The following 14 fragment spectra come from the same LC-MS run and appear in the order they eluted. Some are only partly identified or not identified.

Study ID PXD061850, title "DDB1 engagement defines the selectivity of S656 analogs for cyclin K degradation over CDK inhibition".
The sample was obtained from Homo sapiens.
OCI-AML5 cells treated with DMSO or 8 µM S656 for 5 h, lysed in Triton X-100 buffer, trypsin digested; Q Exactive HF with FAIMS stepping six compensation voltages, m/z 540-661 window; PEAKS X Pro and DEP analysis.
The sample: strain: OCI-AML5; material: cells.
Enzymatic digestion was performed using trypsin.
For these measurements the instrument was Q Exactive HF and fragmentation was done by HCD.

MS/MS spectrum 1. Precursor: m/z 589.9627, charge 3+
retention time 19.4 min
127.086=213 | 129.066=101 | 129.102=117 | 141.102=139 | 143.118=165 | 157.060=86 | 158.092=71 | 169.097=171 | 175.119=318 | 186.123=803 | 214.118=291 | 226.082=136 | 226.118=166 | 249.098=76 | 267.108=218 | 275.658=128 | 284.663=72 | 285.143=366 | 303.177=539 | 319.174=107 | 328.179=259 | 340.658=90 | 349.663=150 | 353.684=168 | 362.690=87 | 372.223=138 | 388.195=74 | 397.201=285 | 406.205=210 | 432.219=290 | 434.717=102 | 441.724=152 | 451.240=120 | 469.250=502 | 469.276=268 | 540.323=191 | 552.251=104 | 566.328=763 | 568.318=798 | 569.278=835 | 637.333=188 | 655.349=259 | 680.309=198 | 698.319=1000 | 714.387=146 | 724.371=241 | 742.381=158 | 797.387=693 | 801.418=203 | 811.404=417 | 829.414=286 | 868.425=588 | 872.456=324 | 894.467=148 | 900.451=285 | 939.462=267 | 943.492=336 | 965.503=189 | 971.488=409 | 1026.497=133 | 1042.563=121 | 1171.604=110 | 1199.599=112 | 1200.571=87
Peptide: (cam)-RPASVSSSAAVEHEQR (65%)
Observed mass: 1766.866 Da
Fragment matches:
m/z 698.32: y5
m/z 569.28: y4
m/z 568.32: b5
m/z 797.39: y6
m/z 868.43: y7
m/z 303.18: y2
m/z 469.25: b4
m/z 811.40: b8-H2O
m/z 971.49: b10
m/z 285.14: y4 2+
m/z 943.49: a10
m/z 872.46: a9
m/z 175.12: y1
m/z 432.22: y3
m/z 829.41: b8
m/z 900.45: b9
m/z 939.46: y8
m/z 655.35: b6
m/z 328.18: b6 2+
m/z 724.37: b7-H2O
m/z 267.11: EH internal
m/z 406.21: b8-H2O 2+
m/z 801.42: a8
m/z 680.31: y5-H2O
m/z 540.32: a5
m/z 637.33: b6-H2O
m/z 169.10: PA internal
m/z 742.38: b7
m/z 441.72: b9-H2O 2+
m/z 349.66: y5 2+
m/z 714.39: a7
m/z 141.10: PA-CO internal
m/z 1026.50: y9
m/z 275.66: b5-H2O 2+
m/z 451.24: b4-H2O
m/z 1199.60: b12
m/z 1171.60: a12
m/z 319.17: b6-H2O 2+
m/z 552.25: y4-NH3
m/z 434.72: y7 2+
m/z 340.66: y5-H2O 2+
m/z 362.69: b7-H2O 2+
m/z 249.10: EH-H2O internal
m/z 284.66: b5 2+
m/z 158.09: y1-NH3

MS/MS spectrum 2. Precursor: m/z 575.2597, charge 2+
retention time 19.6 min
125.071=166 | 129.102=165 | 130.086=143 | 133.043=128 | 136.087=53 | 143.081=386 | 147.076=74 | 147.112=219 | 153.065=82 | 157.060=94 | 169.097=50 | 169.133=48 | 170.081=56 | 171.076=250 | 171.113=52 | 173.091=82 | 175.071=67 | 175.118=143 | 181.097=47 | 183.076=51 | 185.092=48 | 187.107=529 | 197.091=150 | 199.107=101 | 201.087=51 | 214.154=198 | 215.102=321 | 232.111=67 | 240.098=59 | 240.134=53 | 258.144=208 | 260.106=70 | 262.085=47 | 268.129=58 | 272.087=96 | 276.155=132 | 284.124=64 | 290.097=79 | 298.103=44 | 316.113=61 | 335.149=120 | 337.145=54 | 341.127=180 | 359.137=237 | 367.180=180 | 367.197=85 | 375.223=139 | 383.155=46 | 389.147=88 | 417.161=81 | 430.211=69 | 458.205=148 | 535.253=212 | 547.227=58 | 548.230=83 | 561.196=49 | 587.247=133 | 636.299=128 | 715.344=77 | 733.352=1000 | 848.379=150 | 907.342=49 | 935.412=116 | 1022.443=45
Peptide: (+26)-TSSDPTC(cam)VEK (90%)
Protein: Exportin-1 (XPO1, O14980)
Location: 113-122
Observed mass: 1148.505 Da
Fragment matches:
m/z 733.35: y6
m/z 187.11: a2
m/z 215.10: b2
m/z 359.14: PTC(cam) internal
m/z 147.11: y1
m/z 535.25: y4
m/z 258.14: y2-H2O
m/z 341.13: PTC(cam)-H2O internal
m/z 367.18: y6 2+
m/z 129.10: y1-H2O
m/z 197.09: b2-H2O
m/z 848.38: y7
m/z 458.21: PTC(cam)V internal
m/z 130.09: y1-NH3
m/z 375.22: y3
m/z 587.25: PTC(cam)VE internal
m/z 276.16: y2
m/z 636.30: y5
m/z 133.04: imm C(cam)
m/z 935.41: y8
m/z 199.11: PT internal
m/z 272.09: SSD-H2O internal
m/z 157.06: SS-H2O internal
m/z 389.15: C(cam)VE internal
m/z 417.16: b4
m/z 290.10: SSD internal
m/z 715.34: y6-H2O
m/z 147.08: SS-CO internal
m/z 260.11: C(cam)V internal
m/z 232.11: C(cam)V-CO internal
m/z 175.07: SS internal
m/z 284.12: b3-H2O
m/z 171.11: PT-CO internal
m/z 181.10: PT-H2O internal
m/z 262.09: TC(cam) internal
m/z 1022.44: y9

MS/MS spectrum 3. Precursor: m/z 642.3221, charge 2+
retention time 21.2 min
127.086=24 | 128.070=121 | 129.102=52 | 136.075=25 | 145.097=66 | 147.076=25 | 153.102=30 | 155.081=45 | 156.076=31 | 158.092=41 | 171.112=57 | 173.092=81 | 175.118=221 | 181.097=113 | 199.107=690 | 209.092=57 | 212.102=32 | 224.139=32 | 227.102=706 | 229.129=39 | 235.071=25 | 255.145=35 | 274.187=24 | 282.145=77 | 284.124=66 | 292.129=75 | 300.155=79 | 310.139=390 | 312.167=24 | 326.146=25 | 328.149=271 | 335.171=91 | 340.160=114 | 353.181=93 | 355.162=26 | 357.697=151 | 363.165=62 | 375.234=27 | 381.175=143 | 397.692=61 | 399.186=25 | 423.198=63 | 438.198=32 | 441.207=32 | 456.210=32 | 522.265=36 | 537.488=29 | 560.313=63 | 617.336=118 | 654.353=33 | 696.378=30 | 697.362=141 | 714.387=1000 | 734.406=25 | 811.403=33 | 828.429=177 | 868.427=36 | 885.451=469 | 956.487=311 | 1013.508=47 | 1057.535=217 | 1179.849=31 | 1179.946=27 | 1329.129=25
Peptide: (+26)-EATAGNPGGQTVR (85%)
Protein: Multifunctional protein CAD (CAD, P27708)
Location: 359-371
Observed mass: 1282.630 Da
Fragment matches:
m/z 714.39: y7
m/z 227.10: b2
m/z 199.11: a2
m/z 885.45: y9
m/z 310.14: b3-H2O
m/z 956.49: y10
m/z 328.15: b3
m/z 175.12: y1
m/z 1057.54: y11
m/z 828.43: y8
m/z 357.70: y7 2+
m/z 381.18: b4-H2O
m/z 697.36: y7-NH3
m/z 128.07: a1
m/z 617.34: y6
m/z 340.16: AGNP internal
m/z 173.09: AT internal
m/z 300.16: a3
m/z 145.10: AT-CO internal
m/z 560.31: y5
m/z 209.09: b2-H2O
m/z 155.08: PG internal
m/z 158.09: y1-NH3
m/z 868.43: y9-NH3
m/z 811.40: y8-NH3
m/z 441.21: PGGQT internal
m/z 438.20: b5-H2O
m/z 456.21: b5
m/z 212.10: NP internal
m/z 696.38: y7-H2O
m/z 375.23: y3
m/z 326.15: GNPG internal
m/z 399.19: b4
m/z 274.19: y2
m/z 127.09: PG-CO internal

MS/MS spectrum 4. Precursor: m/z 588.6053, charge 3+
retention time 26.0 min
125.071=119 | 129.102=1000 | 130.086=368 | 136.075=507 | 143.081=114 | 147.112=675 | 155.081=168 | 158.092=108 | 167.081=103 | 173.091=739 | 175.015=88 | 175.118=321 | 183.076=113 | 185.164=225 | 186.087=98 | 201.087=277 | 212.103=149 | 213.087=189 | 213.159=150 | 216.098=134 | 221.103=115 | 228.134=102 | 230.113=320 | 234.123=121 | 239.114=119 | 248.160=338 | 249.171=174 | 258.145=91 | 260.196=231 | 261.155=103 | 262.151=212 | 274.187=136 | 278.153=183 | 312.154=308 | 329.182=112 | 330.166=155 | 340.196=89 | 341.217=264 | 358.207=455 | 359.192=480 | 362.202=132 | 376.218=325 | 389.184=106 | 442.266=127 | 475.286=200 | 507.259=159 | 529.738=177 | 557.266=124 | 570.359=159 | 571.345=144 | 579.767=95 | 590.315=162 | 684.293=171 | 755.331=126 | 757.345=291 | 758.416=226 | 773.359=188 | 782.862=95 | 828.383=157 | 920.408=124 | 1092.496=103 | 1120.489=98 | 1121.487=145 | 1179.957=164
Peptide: (+26)-SSTSRPDAYEHTQMK (85%)
Protein: B-cell receptor-associated protein 29 (BCAP29, Q9UHQ4)
Location: 82-96
Observed mass: 1762.794 Da
Fragment matches:
m/z 129.10: y1-H2O
m/z 173.09: a2
m/z 147.11: y1
m/z 136.08: imm Y
m/z 130.09: y1-NH3
m/z 757.35: b7
m/z 201.09: b2
m/z 773.36: y6
m/z 278.15: y2
m/z 507.26: y4
m/z 828.38: b8
m/z 183.08: b2-H2O
m/z 389.18: y3-NH3
m/z 1092.50: a10
m/z 1120.49: b10

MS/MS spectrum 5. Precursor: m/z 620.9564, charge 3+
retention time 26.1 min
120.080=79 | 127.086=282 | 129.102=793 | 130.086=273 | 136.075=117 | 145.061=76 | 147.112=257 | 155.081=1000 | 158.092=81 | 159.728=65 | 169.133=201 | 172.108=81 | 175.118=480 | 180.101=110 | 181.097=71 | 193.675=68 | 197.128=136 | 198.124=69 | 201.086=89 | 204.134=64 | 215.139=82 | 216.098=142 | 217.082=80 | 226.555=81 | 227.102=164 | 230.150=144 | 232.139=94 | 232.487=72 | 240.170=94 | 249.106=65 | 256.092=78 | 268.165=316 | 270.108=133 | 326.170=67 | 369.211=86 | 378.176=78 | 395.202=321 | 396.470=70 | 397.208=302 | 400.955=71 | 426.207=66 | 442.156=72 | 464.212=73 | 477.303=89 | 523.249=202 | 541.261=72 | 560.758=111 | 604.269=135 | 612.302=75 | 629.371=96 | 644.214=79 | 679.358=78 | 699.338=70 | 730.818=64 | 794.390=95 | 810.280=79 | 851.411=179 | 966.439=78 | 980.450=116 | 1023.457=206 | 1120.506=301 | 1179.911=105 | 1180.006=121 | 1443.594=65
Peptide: (+26)-AGLESGAEPGDGDSDTTKK (90%)
Protein: H/ACA ribonucleoprotein complex subunit DKC1 (DKC1, O60832)
Location: 481-499
Observed mass: 1859.847 Da
Fragment matches:
m/z 155.08: b2
m/z 129.10: y1-H2O
m/z 268.17: b3
m/z 397.21: b4
m/z 1120.51: y11
m/z 127.09: a2
m/z 130.09: y1-NH3
m/z 147.11: y1
m/z 1023.46: y10
m/z 523.25: b6-H2O
m/z 851.41: y8
m/z 227.10: EP internal
m/z 230.15: y4-H2O 2+
m/z 216.10: SGA internal
m/z 270.11: PGD internal
m/z 560.76: y11 2+
m/z 794.39: y7
m/z 240.17: a3
m/z 477.30: y4
m/z 201.09: AE internal
m/z 369.21: a4
m/z 217.08: ES internal
m/z 679.36: y6
m/z 966.44: y9
m/z 145.06: SG internal
m/z 612.30: b7
m/z 442.16: PGDGD internal
m/z 541.26: b6
m/z 426.21: y8 2+

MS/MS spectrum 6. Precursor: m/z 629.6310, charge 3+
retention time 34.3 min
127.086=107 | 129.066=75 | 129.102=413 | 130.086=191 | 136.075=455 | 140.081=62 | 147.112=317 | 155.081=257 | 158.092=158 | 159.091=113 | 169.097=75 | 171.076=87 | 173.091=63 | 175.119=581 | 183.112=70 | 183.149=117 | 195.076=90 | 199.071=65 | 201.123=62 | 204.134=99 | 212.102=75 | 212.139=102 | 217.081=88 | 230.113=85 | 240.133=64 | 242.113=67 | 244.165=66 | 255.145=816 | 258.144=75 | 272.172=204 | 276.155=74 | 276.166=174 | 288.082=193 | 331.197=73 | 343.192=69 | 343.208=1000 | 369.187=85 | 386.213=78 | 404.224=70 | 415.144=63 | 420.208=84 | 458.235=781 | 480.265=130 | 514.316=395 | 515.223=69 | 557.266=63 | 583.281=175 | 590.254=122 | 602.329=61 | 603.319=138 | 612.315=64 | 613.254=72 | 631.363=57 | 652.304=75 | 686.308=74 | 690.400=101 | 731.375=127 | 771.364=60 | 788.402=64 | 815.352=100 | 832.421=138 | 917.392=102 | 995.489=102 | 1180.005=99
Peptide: (+26)-LRDGDSTSTLEEHSEGK (35%)
Observed mass: 1885.871 Da
Fragment matches:
m/z 129.10: y1-H2O
m/z 147.11: y1
m/z 130.09: y1-NH3
m/z 583.28: b5
m/z 815.35: y7
m/z 204.13: y2
m/z 420.21: y4
m/z 652.30: b6-H2O
m/z 686.31: y6
m/z 557.27: y5
m/z 771.36: b7

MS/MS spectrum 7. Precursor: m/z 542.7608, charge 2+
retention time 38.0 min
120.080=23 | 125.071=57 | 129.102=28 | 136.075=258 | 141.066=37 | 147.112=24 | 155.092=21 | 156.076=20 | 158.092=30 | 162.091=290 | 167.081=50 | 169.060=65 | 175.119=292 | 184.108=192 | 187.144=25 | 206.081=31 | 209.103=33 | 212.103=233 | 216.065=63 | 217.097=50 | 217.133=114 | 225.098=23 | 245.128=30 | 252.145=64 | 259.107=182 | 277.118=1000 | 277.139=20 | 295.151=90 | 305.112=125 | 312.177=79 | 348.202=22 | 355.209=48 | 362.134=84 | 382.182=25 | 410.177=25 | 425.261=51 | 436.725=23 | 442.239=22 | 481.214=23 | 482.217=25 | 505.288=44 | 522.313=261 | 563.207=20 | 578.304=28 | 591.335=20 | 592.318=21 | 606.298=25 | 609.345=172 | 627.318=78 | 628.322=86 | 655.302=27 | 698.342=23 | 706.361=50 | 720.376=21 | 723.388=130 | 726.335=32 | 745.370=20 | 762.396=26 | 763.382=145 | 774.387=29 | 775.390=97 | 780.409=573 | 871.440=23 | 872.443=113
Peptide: (+26)-DYGNSPLHR (85%)
Protein: Polypyrimidine tract-binding protein 1 (PTBP1, P26599)
Location: 455-463
Observed mass: 1083.507 Da
Fragment matches:
m/z 277.12: a2
m/z 780.41: y7
m/z 175.12: y1
m/z 522.31: y4
m/z 136.08: imm Y
m/z 609.35: y5
m/z 763.38: y7-NH3
m/z 723.39: y6
m/z 305.11: b2
m/z 295.15: y2-NH3
m/z 362.13: b3
m/z 312.18: y2
m/z 425.26: y3
m/z 706.36: y6-NH3
m/z 505.29: y4-NH3
m/z 158.09: y1-NH3
m/z 762.40: y7-H2O
m/z 348.20: PLH internal
m/z 592.32: y5-NH3
m/z 563.21: b5
m/z 591.34: y5-H2O

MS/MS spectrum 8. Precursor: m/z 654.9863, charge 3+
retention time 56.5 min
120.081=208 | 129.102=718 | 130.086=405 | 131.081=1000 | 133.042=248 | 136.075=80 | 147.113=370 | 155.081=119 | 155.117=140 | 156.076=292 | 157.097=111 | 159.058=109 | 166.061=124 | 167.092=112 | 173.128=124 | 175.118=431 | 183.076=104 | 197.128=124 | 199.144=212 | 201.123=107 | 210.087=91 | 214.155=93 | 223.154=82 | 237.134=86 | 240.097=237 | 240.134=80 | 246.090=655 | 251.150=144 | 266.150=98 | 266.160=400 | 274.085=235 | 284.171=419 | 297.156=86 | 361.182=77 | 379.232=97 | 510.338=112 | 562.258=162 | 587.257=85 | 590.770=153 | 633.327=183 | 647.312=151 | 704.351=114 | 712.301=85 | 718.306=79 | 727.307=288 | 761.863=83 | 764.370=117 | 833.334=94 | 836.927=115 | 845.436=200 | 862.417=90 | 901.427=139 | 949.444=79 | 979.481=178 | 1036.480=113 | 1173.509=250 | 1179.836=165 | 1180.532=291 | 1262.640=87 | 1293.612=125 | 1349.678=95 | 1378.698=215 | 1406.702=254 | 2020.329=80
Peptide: (+26)-SC(cam)GSSSHENRPLDLLHK (40%)
Observed mass: 1961.937 Da
Fragment matches:
m/z 129.10: y1-H2O
m/z 246.09: a2
m/z 284.17: y2
m/z 130.09: y1-NH3
m/z 266.16: y2-H2O
m/z 147.11: y1
m/z 727.31: b13 2+
m/z 133.04: imm C(cam)
m/z 274.09: b2
m/z 845.44: y15 2+
m/z 836.93: y15-NH3 2+
m/z 510.34: y4
m/z 718.31: b13-H2O 2+

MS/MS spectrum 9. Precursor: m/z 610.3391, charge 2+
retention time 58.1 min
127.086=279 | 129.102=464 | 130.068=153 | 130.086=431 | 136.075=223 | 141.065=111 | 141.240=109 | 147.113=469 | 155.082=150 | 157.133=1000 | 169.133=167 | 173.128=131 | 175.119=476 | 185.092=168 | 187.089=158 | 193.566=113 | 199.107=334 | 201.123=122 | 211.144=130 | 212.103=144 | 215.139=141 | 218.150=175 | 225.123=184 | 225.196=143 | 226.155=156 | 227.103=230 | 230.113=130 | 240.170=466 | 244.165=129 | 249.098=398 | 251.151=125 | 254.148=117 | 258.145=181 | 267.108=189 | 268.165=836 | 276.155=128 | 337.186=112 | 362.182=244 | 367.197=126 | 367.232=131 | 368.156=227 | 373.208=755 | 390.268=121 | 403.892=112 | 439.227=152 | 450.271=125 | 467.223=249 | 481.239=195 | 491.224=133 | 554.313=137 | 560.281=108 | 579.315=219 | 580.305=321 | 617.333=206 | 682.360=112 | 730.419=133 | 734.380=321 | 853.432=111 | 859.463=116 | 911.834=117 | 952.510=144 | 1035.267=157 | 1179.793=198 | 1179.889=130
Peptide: (+26)-LQVTEHLPEK (90%)
Protein: Complex I assembly factor TIMMDC1, mitochondrial (TIMMDC1, Q9NPL8)
Location: 240-249
Observed mass: 1218.664 Da
Fragment matches:
m/z 268.17: b2
m/z 373.21: y3
m/z 147.11: y1
m/z 240.17: a2
m/z 129.10: y1-H2O
m/z 130.09: y1-NH3
m/z 734.38: b6
m/z 467.22: VTEH internal
m/z 368.16: TEH internal
m/z 579.32: b5-H2O
m/z 481.24: TEHL internal
m/z 258.15: y2-H2O
m/z 952.51: y8
m/z 367.23: b3
m/z 276.16: y2
m/z 450.27: b4-H2O
m/z 853.43: y7

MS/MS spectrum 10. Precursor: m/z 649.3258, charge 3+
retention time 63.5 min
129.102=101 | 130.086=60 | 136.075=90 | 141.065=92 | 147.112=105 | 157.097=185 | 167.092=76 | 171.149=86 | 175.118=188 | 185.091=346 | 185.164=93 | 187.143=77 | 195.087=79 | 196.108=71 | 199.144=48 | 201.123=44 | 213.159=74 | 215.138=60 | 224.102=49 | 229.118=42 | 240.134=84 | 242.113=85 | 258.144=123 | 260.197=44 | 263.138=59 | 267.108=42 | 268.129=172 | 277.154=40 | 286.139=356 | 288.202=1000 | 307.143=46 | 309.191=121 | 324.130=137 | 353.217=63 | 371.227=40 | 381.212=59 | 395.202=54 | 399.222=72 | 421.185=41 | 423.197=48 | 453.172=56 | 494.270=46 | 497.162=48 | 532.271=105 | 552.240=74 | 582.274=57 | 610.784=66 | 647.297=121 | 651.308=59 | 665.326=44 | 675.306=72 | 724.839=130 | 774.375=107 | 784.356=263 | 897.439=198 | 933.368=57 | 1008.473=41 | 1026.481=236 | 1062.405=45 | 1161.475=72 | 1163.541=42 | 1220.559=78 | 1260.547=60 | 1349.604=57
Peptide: (+26)-TGTIVVEGHELHDEDIR (85%)
Protein: Isoleucine--tRNA ligase, cytoplasmic (IARS1, P41252)
Location: 930-946
Observed mass: 1944.956 Da
Fragment matches:
m/z 288.20: y2
m/z 286.14: b3
m/z 185.09: b2
m/z 784.36: y6
m/z 1026.48: y8
m/z 897.44: y7
m/z 175.12: y1
m/z 157.10: a2
m/z 268.13: b3-H2O
m/z 324.13: EGH internal
m/z 724.84: y12 2+
m/z 258.14: a3
m/z 647.30: y5
m/z 774.38: y13 2+
m/z 532.27: y4
m/z 185.16: IV-CO internal
m/z 171.15: VV-CO internal
m/z 195.09: GH internal
m/z 1220.56: y10
m/z 187.14: TI-CO internal
m/z 167.09: GH-CO internal
m/z 213.16: IV internal
m/z 399.22: b4
m/z 675.31: y11 2+
m/z 610.78: y10 2+
m/z 215.14: TI internal
m/z 381.21: b4-H2O
m/z 582.27: y9 2+
m/z 1349.60: y11
m/z 453.17: EGHE internal
m/z 199.14: VV internal
m/z 497.16: HDED internal
m/z 423.20: VEGH internal
m/z 201.12: VE-CO internal
m/z 229.12: VE internal
m/z 267.11: HE internal
m/z 1163.54: y9
m/z 1008.47: y8-H2O
m/z 371.23: a4

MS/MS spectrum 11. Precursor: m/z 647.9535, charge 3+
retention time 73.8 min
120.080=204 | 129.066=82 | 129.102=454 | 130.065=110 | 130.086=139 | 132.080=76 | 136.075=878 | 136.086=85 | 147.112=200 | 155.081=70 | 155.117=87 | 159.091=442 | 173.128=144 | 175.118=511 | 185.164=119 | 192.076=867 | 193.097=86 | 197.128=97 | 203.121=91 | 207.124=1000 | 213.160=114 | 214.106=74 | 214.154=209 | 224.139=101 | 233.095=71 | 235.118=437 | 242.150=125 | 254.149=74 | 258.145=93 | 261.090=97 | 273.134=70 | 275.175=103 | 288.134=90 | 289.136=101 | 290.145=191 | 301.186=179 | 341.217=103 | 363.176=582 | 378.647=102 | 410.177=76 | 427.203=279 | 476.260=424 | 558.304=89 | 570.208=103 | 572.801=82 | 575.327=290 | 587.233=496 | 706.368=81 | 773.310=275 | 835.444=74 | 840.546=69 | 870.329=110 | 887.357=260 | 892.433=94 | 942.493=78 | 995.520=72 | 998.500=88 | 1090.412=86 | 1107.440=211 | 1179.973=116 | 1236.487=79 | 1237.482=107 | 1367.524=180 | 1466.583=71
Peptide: (+26)-AHQLVMEGYNWC(cam)HDR (90%)
Observed mass: 1940.839 Da
Fragment matches:
m/z 207.12: a2
m/z 136.08: imm Y
m/z 363.18: b3
m/z 175.12: y1
m/z 587.23: y4
m/z 159.09: imm W
m/z 235.12: b2
m/z 476.26: b4
m/z 575.33: b5
m/z 427.20: y3
m/z 773.31: y5
m/z 887.36: y6
m/z 1107.44: y8
m/z 214.15: QL-CO internal
m/z 290.15: y2
m/z 1367.52: y10
m/z 242.15: QL internal
m/z 185.16: LV-CO internal
m/z 213.16: LV internal
m/z 870.33: y6-NH3
m/z 1237.48: y9 isotope
m/z 570.21: y4-NH3
m/z 341.22: QLV internal
m/z 378.65: y5-NH3 2+
m/z 261.09: ME internal
m/z 892.43: b8
m/z 558.30: b5-NH3
m/z 1090.41: y8-NH3
m/z 706.37: b6
m/z 1236.49: y9
m/z 410.18: y3-NH3
m/z 214.11: y3 2+
m/z 233.10: ME-CO internal
m/z 1466.58: y11

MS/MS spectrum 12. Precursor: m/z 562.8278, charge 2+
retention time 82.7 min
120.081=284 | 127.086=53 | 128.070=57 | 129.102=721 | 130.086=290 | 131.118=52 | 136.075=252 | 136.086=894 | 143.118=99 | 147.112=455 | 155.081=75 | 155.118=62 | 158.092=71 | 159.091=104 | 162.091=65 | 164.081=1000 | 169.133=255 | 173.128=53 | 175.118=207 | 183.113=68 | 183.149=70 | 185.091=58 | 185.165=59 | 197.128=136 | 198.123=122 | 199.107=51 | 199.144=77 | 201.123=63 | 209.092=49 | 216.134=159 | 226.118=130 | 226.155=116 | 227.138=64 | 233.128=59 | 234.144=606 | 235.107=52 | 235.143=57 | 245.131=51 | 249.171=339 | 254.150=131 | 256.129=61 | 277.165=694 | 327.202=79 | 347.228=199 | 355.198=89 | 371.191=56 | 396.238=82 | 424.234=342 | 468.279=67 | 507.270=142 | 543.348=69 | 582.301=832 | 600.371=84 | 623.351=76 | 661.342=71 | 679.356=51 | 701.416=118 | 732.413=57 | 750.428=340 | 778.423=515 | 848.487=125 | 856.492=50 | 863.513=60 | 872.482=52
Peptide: (+26)-HLFTGPVLSK (90%)
Protein: Fumarylacetoacetase (FAH, P16930)
Location: 48-57
Observed mass: 1123.641 Da
Fragment matches:
m/z 164.08: b1
m/z 136.09: a1
m/z 582.30: b5
m/z 129.10: y1-H2O
m/z 277.17: b2
m/z 234.14: y2
m/z 778.42: b7
m/z 147.11: y1
m/z 424.23: b3
m/z 750.43: a7
m/z 249.17: a2
m/z 130.09: y1-NH3
m/z 120.08: imm F
m/z 169.13: PV-CO internal
m/z 347.23: y3
m/z 216.13: y2-H2O
m/z 507.27: b4-H2O
m/z 197.13: PV internal
m/z 254.15: GPV internal
m/z 848.49: y8
m/z 701.42: y7
m/z 355.20: TGPV internal
m/z 600.37: y6
m/z 396.24: a3
m/z 155.08: GP internal
m/z 661.34: b6-H2O
m/z 543.35: y5
m/z 183.11: LS-H2O internal
m/z 201.12: LS internal
m/z 256.13: TGP internal
m/z 173.13: LS-CO internal
m/z 127.09: GP-CO internal
m/z 679.36: b6

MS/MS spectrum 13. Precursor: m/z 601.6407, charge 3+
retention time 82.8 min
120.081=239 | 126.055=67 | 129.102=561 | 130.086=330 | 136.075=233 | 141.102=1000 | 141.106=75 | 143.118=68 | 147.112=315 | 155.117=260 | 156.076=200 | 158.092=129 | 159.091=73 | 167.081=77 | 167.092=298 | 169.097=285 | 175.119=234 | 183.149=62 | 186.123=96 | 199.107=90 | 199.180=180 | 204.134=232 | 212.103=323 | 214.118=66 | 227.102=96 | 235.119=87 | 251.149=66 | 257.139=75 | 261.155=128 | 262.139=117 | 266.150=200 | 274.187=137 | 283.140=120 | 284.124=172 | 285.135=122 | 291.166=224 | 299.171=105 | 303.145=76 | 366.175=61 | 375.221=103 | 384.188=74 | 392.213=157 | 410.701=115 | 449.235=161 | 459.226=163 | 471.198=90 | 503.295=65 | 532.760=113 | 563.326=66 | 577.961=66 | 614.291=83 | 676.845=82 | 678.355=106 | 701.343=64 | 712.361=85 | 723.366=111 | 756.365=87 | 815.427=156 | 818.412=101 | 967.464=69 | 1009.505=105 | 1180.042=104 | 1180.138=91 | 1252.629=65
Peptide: APPNATLEH(cam)FYLTSGK (75%)
Observed mass: 1801.900 Da
Fragment matches:
m/z 141.10: a2
m/z 129.10: y1-H2O
m/z 130.09: y1-NH3
m/z 147.11: y1
m/z 169.10: b2
m/z 120.08: imm F
m/z 136.08: imm Y
m/z 204.13: y2
m/z 291.17: y3
m/z 266.15: b3
m/z 392.21: y4
m/z 815.43: y7
m/z 283.14: PNA internal
m/z 1009.51: y8
m/z 186.12: y2-H2O
m/z 471.20: EH(cam)F internal
m/z 712.36: y12 2+
m/z 676.85: y11 2+
m/z 384.19: PNAT internal
m/z 577.96: y15 3+

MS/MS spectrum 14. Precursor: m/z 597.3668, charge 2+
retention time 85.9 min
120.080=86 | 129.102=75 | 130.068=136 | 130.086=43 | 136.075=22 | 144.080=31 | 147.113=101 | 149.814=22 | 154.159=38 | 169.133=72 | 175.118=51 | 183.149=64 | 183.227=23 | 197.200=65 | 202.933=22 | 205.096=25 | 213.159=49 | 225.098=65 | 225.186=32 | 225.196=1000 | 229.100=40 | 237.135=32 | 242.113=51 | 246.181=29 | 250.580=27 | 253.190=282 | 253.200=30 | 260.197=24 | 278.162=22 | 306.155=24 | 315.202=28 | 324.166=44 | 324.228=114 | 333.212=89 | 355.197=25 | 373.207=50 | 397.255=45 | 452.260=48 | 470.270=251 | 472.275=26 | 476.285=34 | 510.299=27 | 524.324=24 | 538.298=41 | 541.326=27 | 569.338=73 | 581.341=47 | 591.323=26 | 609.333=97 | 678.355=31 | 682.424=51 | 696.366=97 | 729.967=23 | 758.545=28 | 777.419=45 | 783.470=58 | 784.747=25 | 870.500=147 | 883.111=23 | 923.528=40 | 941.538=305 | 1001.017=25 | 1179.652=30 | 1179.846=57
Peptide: (+26)-LLASTLVHSVK (85%)
Protein: Bcl-2-associated transcription factor 1 (BCLAF1, Q9NYF8)
Location: 570-580
Observed mass: 1192.719 Da
Fragment matches:
m/z 225.20: a2
m/z 941.54: y9
m/z 253.19: b2
m/z 470.27: y4
m/z 870.50: y8
m/z 324.23: b3
m/z 147.11: y1
m/z 333.21: y3
m/z 129.10: y1-H2O
m/z 569.34: y5
m/z 225.10: HS internal
m/z 783.47: y7
m/z 682.42: y6
m/z 373.21: LAST internal
m/z 213.16: LV internal
m/z 452.26: y4-H2O
m/z 324.17: VHS internal
m/z 130.09: y1-NH3
m/z 923.53: y9-H2O
m/z 237.14: VH internal
m/z 246.18: y2
m/z 315.20: y3-H2O
m/z 306.16: VHS-H2O internal